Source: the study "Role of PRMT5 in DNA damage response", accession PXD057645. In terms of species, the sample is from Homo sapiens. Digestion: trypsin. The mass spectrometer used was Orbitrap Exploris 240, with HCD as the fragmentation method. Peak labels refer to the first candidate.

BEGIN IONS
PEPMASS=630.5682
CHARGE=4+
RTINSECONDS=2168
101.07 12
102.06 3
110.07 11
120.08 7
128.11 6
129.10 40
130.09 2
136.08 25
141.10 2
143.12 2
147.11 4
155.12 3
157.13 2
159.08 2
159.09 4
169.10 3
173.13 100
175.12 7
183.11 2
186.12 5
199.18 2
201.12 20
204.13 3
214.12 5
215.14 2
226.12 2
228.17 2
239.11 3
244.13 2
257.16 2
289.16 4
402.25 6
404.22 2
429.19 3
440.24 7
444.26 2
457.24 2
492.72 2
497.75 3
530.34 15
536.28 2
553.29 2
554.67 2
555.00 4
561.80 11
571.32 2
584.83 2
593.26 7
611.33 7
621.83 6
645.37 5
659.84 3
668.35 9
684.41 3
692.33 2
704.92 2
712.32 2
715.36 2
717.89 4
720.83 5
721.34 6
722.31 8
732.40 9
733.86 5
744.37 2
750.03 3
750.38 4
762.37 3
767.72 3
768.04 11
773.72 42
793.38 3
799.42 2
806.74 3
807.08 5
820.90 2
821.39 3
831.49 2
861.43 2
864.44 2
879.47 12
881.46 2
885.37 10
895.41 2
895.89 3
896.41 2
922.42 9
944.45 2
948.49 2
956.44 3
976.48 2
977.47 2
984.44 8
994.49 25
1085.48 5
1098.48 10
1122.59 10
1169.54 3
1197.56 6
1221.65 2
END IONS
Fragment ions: 175.12 [y1], 289.16 [y2], 402.25 [y3], 530.34 [y4], 645.37 [y5], 732.40 [y6], 879.47 [y7], 440.24 [y7++], 994.49 [y8], 497.75 [y8++], 1122.59 [y9], 561.80 [y9++], 1221.65 [y10], 611.33 [y10++], 668.35 [y11++], 717.89 [y12++], 799.42 [y13++], 750.03 [y18+++], 773.72 [y19+++], 806.74 [y20+++], 201.12 [b2], 793.38 [b7], 922.42 [b8], 1085.48 [b9], 820.90 [b14++], 744.37 [b19+++], 257.16 [y4-NH3++], 976.48 [y8-H2O], 977.47 [y8-NH3], 553.29 [y9-NH3++], 659.84 [y11-NH3++], 183.11 [b2-H2O], 173.13 [a2], 159.08 [internal-AS], 186.12 [internal-VN-CO], 214.12 [internal-VN], 228.17 [internal-VK], 244.13 [internal-KD], 102.06 [immonium E], 120.08 [immonium F], 136.08 [immonium Y], 807.08 [y20+++ iso1]
Putative peptide: TVASRYDEYVNVKDFSDKINR, high
Elemental formula: C110H171N31O37; Monoisotopic mass: 2518.2452 Da; Mass error: -0.6 ppm; Cleavages seen: 17 of 20; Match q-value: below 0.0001; Precursor neutral mass: 2518.244 Da; Order not shown by the fragments: S4-D7